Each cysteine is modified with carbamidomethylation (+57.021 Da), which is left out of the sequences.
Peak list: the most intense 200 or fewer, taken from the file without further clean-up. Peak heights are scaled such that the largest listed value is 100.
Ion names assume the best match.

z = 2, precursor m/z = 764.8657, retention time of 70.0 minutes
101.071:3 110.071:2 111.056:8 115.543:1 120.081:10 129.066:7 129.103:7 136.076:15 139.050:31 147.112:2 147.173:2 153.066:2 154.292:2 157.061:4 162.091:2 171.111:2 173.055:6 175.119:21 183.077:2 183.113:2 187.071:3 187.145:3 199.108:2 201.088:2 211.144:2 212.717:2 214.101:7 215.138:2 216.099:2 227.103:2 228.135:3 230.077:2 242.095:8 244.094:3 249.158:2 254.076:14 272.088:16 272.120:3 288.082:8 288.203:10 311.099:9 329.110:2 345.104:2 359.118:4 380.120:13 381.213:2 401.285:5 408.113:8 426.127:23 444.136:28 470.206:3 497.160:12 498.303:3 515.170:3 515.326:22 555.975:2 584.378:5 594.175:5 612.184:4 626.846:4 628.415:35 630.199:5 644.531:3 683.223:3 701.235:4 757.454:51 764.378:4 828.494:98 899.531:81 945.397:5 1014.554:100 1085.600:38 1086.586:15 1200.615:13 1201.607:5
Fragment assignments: y1 at 175.119, y2 at 288.203, y3 at 401.285, y4 at 515.326, y5 at 628.415, y6 at 757.454, y7 at 828.494, y8 at 899.531, y9 at 1014.554, y10 at 1085.600, y11 at 1200.615, b2 at 157.061, b3 at 272.088, b4 at 329.110, b5 at 444.136, b6 at 515.170, b7 at 630.199, b8 at 701.235, y4-NH3 at 498.303, b2-H2O at 139.050, b3-H2O at 254.076, b4-H2O at 311.099, b5-H2O at 426.127, b6-H2O at 497.160, b7-H2O at 612.184, b8-H2O at 683.223, a2 at 129.066, a3 at 244.094, internal GD at 173.055, internal AE-H2O at 183.077, internal DA at 187.071, internal AE at 201.088, internal LN at 228.135, internal GDG at 230.077, internal DGD at 288.082, internal GDGD at 345.104, internal DGDA at 359.118
Proposed sequence: [Acetyl]-GGDGDADAAELNLLR
Estimated probability: 60%
Could also be: none of these 40%
Neutral mass: 1527.717 Da

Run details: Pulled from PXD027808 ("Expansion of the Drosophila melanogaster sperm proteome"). Organism(s): Drosophila melanogaster. Experimental condition: strain: w1118; material: sperm from seminal vesicles; time: 7 days old; medium: cornmeal medium. The protein sample was treated with trypsin for digestion. Acquisition instrument: Q Exactive.